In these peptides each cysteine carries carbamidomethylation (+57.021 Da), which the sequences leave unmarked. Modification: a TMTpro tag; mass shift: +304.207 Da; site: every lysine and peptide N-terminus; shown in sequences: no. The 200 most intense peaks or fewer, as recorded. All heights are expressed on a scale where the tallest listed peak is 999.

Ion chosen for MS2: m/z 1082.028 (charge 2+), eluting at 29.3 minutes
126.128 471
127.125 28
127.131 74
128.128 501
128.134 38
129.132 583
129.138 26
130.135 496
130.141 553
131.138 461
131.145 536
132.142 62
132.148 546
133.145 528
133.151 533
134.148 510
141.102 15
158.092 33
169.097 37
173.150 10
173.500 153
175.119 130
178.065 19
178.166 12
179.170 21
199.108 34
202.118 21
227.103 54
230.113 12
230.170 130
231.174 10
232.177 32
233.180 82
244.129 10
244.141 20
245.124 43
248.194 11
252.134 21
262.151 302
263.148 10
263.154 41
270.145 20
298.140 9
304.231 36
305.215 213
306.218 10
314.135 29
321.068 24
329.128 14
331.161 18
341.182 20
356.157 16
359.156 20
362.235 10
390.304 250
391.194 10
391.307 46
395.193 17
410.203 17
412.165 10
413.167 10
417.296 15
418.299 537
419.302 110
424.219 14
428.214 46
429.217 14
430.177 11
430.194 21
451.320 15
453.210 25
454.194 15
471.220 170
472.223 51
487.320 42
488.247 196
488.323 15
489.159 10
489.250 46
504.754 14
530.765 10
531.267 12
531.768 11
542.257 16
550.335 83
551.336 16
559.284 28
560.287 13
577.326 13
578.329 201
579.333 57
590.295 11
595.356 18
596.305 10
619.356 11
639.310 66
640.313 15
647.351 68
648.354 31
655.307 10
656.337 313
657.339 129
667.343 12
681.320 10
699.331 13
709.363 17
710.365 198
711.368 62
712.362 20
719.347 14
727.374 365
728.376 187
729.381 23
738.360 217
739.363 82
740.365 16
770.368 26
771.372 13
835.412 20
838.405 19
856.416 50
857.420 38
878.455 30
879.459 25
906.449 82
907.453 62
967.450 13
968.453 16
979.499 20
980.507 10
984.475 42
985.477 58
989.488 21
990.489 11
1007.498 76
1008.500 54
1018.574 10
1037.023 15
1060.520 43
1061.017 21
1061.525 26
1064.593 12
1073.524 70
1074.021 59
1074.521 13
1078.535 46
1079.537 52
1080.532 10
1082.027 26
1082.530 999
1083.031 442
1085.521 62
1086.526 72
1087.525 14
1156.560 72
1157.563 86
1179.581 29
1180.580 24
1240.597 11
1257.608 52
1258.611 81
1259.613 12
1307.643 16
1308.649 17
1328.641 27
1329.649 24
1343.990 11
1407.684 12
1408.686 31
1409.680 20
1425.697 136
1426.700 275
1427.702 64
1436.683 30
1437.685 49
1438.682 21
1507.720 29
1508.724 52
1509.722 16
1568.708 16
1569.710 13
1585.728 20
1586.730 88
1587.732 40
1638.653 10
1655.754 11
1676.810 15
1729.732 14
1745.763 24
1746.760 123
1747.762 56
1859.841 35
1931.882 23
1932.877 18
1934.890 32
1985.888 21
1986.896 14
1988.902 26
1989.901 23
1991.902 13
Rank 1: LCCPATATQEAPAPESR
Conf.: 0.99
Explained intensity: 77%; Bond coverage: 16 of 16; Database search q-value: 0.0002; Source protein: Zinc finger protein 428 (Zfp428, D4A7Q6); Position in protein: 115-131; Precursor neutral mass: 2162.041 Da
Identified fragments:
y1	175.119
y2	262.151
y3	391.194
y4	488.247
y5	559.284
y6	656.337
y7	727.374
y8	856.416
y9	984.475
y10	1085.521
y11	1156.560
y12	1257.608
y13	1328.641
y14	1425.697
y15	1585.728
y16	1745.763
b1	418.299
b2	578.329
b3	738.360
b4	835.412
b5	906.449
b6	1007.498
b7	1078.535
b8	1179.581
b9	1307.643
b10	1436.683
b11	1507.720
y1-NH3	158.092
y2-H2O	244.141
y2-NH3	245.124
y4-NH3	471.220
y5-NH3	542.257
y6-NH3	639.310
y7-H2O	709.363
y8-H2O	838.405
y9-NH3	967.450
y14-H2O	1407.684
y15-NH3	1568.708
b6-H2O	989.488
b7-H2O	1060.520
a1	390.304
a2	550.335
a3	710.365
a5	878.455
a6	979.499
a10	1408.686
prec-NH3(2+)	1073.524
prec(2+)	1082.027
PA-CO internal	141.102
PA internal	169.097
PE-CO internal	199.108
TQ-CO internal	202.118
PE internal	227.103
TQ internal	230.113
ATA internal	244.129
PAT-H2O internal	252.134
PAT internal	270.145
EAP internal	298.140
PES internal	314.135
CC internal	321.068
CPA internal	329.128
PATA internal	341.182
TQE internal	359.156
PAPE internal	395.193
CPAT internal	430.177
ATQE internal	430.194
CCPA internal	489.159
tag ion	305.215
tag reporter	126.128
tag reporter	127.125
tag reporter	127.131
tag reporter	128.128
tag reporter	128.134
tag reporter	129.132
tag reporter	129.138
tag reporter	130.135
tag reporter	130.141
tag reporter	131.138
tag reporter	131.145
tag reporter	132.142
tag reporter	132.148
tag reporter	133.145
tag reporter	133.151
tag reporter	134.148
y2 isotope	263.154
tag ion isotope	306.218
a1 isotope	391.307
b1 isotope	419.302
y4-NH3 isotope	472.223
y4 isotope	489.250
a2 isotope	551.336
y5 isotope	560.287
b2 isotope	579.333
y6-NH3 isotope	640.313
y6 isotope	657.339
a3 isotope	711.368
y7 isotope	728.376
y7 2nd isotope	729.381
b3 isotope	739.363
b3 2nd isotope	740.365
y8 isotope	857.420
a5 isotope	879.459
b5 isotope	907.453
y9-NH3 isotope	968.453
a6 isotope	980.507
b6-H2O isotope	990.489
b6 isotope	1008.500
b7-H2O isotope	1061.525
prec-NH3(2+) isotope	1074.021
prec-NH3(2+) 2nd isotope	1074.521
b7 isotope	1079.537
b7 2nd isotope	1080.532
y10 isotope	1086.526
y10 2nd isotope	1087.525
y11 isotope	1157.563
b8 isotope	1180.580
b9 isotope	1308.649
y13 isotope	1329.649
a10 isotope	1409.680
b10 isotope	1437.685
b10 2nd isotope	1438.682
b11 isotope	1508.724
b11 2nd isotope	1509.722
y15-NH3 isotope	1569.710

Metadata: In terms of species, the sample is from Rattus norvegicus. enzyme=trypsin. Acquired on Orbitrap Fusion with HCD.